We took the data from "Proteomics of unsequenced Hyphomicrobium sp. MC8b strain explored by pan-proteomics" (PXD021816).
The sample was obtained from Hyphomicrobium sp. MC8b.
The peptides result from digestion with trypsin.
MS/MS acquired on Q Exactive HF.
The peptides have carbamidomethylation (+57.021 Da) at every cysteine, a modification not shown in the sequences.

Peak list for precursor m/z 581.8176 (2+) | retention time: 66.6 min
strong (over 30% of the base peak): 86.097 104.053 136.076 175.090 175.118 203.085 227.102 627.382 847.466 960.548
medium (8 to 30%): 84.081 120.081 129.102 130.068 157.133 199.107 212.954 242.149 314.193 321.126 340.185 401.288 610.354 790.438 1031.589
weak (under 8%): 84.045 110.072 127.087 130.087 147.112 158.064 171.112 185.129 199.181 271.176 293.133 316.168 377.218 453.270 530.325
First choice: MALGYPEIIR (prob. 99%)
Mods: none
Elemental formula: C53H87N13O14S
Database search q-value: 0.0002
Measured neutral mass: 1161.621 Da
Identified fragments: 84.05 (imm E-H2O), 86.10 (imm L/I), 104.05 (imm M), 136.08 (imm Y), 157.13 (int AL-CO), 171.11 (int LG), 175.09 (a(2)), 175.12 (y(1)), 185.13 (int AL), 199.11 (int PE-CO), 203.09 (b(2)), 227.10 (int PE), 242.15 (int ALG), 271.18 (y(2)-NH3), 314.19 (y(5)++), 316.17 (b(3)), 340.19 (int PEI), 401.29 (y(3)), 453.27 (int PEII), 530.33 (y(4)), 610.35 (y(5)-NH3), 627.38 (y(5)), 790.44 (y(6)), 847.47 (y(7)), 960.55 (y(8)), 1031.59 (y(9))